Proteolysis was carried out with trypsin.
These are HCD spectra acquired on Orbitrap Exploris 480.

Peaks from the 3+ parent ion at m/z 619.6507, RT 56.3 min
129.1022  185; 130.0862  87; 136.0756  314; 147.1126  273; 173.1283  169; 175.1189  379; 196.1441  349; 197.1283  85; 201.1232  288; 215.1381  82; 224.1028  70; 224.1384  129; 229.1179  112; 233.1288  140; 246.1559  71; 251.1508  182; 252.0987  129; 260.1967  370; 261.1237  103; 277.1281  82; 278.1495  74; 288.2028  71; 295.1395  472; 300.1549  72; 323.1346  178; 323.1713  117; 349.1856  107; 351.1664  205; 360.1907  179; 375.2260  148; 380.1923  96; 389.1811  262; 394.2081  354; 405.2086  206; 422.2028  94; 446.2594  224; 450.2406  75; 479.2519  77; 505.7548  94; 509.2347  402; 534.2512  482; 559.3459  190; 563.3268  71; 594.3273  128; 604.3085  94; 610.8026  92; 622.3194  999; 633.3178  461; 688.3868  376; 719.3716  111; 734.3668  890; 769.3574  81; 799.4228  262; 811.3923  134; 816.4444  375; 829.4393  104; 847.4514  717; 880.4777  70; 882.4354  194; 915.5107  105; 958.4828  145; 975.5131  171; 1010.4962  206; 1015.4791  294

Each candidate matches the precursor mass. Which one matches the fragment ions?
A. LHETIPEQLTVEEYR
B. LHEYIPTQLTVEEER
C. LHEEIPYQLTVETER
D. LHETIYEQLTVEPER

Answer: C

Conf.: high, 99%
Assignments: 175.1189 is y1 | 405.2086 is y3 | 534.2512 is y4 | 633.3178 is y5 | 734.3668 is y6 | 847.4514 is y7 | 975.5131 is y8 | 251.1508 is b2 | 380.1923 is b3 | 509.2347 is b4 | 622.3194 is b5 | 719.3716 is b6 | 360.1907 is b6²⁺ | 882.4354 is b7 | 1010.4962 is b8 | 505.7548 is b8²⁺ | 829.4393 is y7-H2O | 958.4828 is y8-NH3 | 479.2519 is y8-H2O²⁺ | 604.3085 is b5-H2O | 594.3273 is a5 | 173.1283 is internal TV-CO | 197.1283 is internal LT-H2O | 201.1232 is internal TV | 215.1381 is internal LT | 229.1179 is internal VE | 233.1288 is internal PY-CO | 261.1237 is internal PY | 389.1811 is internal PYQ | 136.0756 is Imm-Y